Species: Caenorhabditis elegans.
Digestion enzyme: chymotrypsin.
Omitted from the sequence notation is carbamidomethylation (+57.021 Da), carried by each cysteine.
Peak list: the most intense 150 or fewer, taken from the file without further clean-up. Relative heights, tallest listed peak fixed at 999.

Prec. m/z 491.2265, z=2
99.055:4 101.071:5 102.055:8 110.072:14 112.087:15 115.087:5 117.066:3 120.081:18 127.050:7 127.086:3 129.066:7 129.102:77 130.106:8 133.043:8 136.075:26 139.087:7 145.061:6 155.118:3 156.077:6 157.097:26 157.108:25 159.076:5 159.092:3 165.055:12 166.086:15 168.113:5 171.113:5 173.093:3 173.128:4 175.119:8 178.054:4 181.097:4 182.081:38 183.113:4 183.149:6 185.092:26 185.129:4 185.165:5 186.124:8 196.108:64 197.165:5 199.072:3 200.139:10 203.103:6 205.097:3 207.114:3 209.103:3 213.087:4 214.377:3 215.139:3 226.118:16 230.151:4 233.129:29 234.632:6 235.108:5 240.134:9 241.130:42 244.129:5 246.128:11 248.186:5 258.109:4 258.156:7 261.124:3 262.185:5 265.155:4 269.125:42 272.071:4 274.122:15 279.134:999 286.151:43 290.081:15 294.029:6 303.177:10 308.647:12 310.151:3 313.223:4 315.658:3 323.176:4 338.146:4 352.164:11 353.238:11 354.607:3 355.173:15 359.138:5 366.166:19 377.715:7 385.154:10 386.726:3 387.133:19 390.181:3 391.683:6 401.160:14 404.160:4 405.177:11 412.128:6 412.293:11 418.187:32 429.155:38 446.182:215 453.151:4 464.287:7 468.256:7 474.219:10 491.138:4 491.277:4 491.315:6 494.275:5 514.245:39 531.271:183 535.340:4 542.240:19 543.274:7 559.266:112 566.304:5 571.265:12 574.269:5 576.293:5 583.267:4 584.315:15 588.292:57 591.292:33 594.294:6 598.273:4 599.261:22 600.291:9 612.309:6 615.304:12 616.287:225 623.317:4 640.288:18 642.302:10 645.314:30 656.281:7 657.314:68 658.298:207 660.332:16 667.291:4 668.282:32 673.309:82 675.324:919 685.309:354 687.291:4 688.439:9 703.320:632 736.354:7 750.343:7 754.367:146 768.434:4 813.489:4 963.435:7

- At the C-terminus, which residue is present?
  Tyrosine [Y].

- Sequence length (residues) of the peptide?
  Residue count: 8.

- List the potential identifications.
  * RECLGSPY (confidence 0.99)

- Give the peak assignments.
  imm(E) = 102.055, imm(R-NH3) = 112.087, GS-CO internal = 117.066, GS-H2O internal = 127.050, imm(C(cam)) = 133.043, imm(Y) = 136.075, GS internal = 145.061, SP-CO internal = 157.097, LG internal = 171.113, y1 = 182.081, SP internal = 185.092, CL-CO internal = 246.128, a2 = 258.156, y2-H2O = 261.124, b2-NH3 = 269.125, EC-H2O internal = 272.071, CL internal = 274.122, y2 = 279.134, b2 = 286.151, EC internal = 290.081, b5(2+) = 308.647, b6(2+) = 352.164, y3 = 366.166, b7-H2O(2+) = 391.683, y4-H2O = 405.177, a3 = 418.187, b3-NH3 = 429.155, b3 = 446.182, a4 = 531.271, b4-NH3 = 542.240, b4 = 559.266, a5 = 588.292, b5-H2O = 598.273, b5-NH3 = 599.261, b5 = 616.287, a6 = 675.324, b6-H2O = 685.309, b6 = 703.320

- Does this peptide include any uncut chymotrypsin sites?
  Total missed: 1 (after L4).

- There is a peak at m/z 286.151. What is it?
  m/z 286.151 represents b2, namely the first 2 residues (RE), charge 1+.

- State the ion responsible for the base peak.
  Peak m/z 279.134 -> y2: the last 2 residues (PY), charge 1+.

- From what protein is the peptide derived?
  Elongation factor G, mitochondrial (gfm-1, Q9XV52), residues 523 to 530.